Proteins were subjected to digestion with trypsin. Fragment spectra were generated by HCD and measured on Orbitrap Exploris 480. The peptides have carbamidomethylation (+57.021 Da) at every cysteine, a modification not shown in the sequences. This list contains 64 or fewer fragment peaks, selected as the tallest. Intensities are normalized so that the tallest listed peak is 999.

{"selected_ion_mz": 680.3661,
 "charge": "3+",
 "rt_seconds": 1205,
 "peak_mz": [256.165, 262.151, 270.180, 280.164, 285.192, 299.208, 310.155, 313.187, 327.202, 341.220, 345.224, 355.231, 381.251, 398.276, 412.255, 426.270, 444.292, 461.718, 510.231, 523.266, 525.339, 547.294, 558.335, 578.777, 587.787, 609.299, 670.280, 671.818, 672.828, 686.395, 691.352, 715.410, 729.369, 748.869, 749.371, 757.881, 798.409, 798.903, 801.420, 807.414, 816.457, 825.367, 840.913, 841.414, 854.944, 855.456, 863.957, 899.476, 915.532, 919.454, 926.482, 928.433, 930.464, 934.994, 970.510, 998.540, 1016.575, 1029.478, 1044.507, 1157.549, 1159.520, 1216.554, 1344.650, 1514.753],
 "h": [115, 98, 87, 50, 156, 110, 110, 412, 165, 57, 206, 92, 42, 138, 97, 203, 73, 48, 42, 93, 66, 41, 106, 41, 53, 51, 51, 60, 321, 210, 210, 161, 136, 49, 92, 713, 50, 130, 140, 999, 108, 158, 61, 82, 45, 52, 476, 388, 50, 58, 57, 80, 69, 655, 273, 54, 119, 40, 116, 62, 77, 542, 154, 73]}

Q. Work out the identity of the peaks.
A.
256.165,int AAI
270.180,int IVG
285.192,a4+
299.208,int GLK
313.187,b4+
327.202,int AAAI
341.220,int AIVG
345.224,y3+
355.231,int AAIV
398.276,a5+
426.270,b5+
444.292,y4+
525.339,b6+
558.335,y5+
672.828,y12++
686.395,y6+
729.369,y13++
748.869,y14-H2O++
749.371,y14-NH3++
757.881,y14++
798.409,b16++
798.903,y15-NH3++
801.420,y7+
807.414,y15++
854.944,y16-H2O++
863.957,y16++
899.476,y17++
926.482,y18-NH3++
930.464,y8+
934.994,y18++
970.510,y19++
1044.507,y9+
1216.554,y11+
1344.650,y12+
1514.753,y14+

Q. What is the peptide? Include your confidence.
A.
* VAAAIVGLKGDNEDQNVGIR (0.99)

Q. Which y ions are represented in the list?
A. y3, y4, y5, y6, y7, y8, y9, y11, y12, y13, y14, y15, y16, y17, y18 and y19.

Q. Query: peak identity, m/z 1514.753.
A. m/z 1514.753, ion y14+, the last 14 residues (GLKGDNEDQNVGIR), charge 1+.

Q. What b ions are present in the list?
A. b4, b5, b6 and b16.